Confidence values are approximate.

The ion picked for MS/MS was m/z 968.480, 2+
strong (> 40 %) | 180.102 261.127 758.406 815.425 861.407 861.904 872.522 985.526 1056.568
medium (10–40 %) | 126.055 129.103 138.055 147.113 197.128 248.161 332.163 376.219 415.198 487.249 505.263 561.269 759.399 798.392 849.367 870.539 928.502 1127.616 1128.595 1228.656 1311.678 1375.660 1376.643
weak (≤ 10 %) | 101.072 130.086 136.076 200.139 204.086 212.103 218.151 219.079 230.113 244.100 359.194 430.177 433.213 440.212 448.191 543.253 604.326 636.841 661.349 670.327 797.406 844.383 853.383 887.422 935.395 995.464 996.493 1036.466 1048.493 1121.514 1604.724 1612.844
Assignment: LM[Oxidation]ATQM[Oxidation]TAAGLGPGVEQTK
ID confidence: almost certain
Modifications: oxidation on M2 and oxidation on M6
Elemental formula: C80H138N22O29S2
Share of listed intensity explained: 56%
Backbone bonds with an ion: 17 of 18
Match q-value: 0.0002
Protein: Symplekin (SYMPK, Q92797)
Residues: 452-470
Precursor neutral mass: 1934.945 Da
Order taken from the database: L1-M2
Marked peaks: {"101.072": "imm. Q", "129.103": "y1-H2O", "130.086": "y1-NH3", "147.113": "y1", "197.128": "b2-CH4SO", "212.103": "int. GPG", "219.079": "int. M[Oxidation]A", "230.113": "int. TQ", "248.161": "y2", "261.127": "b2", "332.163": "b3", "359.194": "y3-NH3", "376.219": "y3", "415.198": "b4-H2O", "433.213": "b4", "487.249": "y4-H2O", "505.263": "y4", "543.253": "b5-H2O", "561.269": "b5", "604.326": "y5", "661.349": "y6", "758.406": "y7", "797.406": "y8-H2O", "798.392": "y8-NH3", "815.425": "y8", "928.502": "y9", "985.526": "y10", "1056.568": "y11", "1127.616": "y12", "1228.656": "y13"}

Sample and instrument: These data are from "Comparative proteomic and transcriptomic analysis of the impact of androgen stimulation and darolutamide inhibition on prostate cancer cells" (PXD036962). Sample: Homo sapiens. The sample: strain: VCaP; material: prostate cancer cell line. For digestion, trypsin was used. Spectra were recorded on Q Exactive Plus using HCD fragmentation.